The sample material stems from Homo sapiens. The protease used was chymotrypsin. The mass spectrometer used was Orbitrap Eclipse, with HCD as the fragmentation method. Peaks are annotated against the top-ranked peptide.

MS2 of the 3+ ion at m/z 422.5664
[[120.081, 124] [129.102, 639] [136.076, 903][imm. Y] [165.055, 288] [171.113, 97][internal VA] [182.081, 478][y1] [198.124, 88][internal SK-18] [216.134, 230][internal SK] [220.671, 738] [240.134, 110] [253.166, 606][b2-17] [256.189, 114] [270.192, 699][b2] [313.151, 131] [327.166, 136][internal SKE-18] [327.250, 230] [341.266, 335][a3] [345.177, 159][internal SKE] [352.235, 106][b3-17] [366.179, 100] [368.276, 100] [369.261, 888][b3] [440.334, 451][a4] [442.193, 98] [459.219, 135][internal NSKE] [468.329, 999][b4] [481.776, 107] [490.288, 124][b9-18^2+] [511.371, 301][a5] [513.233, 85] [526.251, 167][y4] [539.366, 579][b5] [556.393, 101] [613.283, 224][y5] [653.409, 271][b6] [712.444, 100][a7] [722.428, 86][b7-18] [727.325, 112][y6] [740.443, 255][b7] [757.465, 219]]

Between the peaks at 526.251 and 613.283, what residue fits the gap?
Peak-to-peak difference 87.032; matches serine (S), residue mass 87.032.

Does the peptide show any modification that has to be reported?
No modification to report.

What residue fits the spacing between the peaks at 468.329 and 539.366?
Delta = 71.037; match: alanine (A) (residue mass 71.037).

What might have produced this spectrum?
  LRVVANSKESY (99%)